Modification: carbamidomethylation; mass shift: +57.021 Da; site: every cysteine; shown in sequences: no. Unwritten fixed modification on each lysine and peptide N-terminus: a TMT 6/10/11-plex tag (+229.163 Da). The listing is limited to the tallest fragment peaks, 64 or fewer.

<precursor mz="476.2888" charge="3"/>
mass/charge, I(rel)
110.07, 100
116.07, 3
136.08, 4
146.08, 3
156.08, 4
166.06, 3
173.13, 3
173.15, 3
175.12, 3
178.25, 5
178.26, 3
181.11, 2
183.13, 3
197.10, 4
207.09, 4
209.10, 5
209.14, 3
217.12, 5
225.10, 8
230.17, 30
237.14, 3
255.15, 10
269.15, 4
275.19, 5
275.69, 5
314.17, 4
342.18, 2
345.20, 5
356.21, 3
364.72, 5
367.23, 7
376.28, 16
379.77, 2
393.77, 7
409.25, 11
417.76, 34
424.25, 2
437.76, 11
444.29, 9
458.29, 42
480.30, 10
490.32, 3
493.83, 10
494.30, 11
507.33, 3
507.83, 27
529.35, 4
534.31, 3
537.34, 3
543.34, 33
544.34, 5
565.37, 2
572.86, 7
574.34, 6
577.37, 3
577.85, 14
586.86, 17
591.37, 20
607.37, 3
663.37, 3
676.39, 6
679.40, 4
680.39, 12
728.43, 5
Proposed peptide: KAQEVASHV
Probability correct: 98%
Formula: C57[13C]8H109N15[15N]2O18; Calculated monoisotopic mass: 1425.8346 Da; Error: +7.0 ppm; Backbone bonds with an ion: 5 of 8; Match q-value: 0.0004; Protein: ATP-dependent endonuclease of the OLD family-like protein (Dhaf_0640, B8FV59); Residues: 593-601; Species: Desulfitobacterium hafniense; Observed mass: 1425.845 Da
Fragment ions:
Imm-H	110.07
b4++	458.29
b6++	543.34
cleaved tag	230.17
b5++	507.83
b7++	586.86
b7-H2O++	577.85
y2	255.15
SH internal	225.10
b3++	393.77
SH-CO internal	197.10
SH-H2O internal	207.09
y2-H2O	237.14
y3	342.18

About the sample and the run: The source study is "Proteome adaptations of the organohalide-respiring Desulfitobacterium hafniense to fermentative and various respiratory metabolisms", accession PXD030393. The sample originates from Desulfitobacterium hafniense DCB-2. Sample conditions: strain: DCB-2; material: cells; extract: OFF-Gel peptide fraction; fraction: 09. Cleaved with trypsin. Fragment spectra were generated by HCD and measured on Orbitrap Fusion Lumos.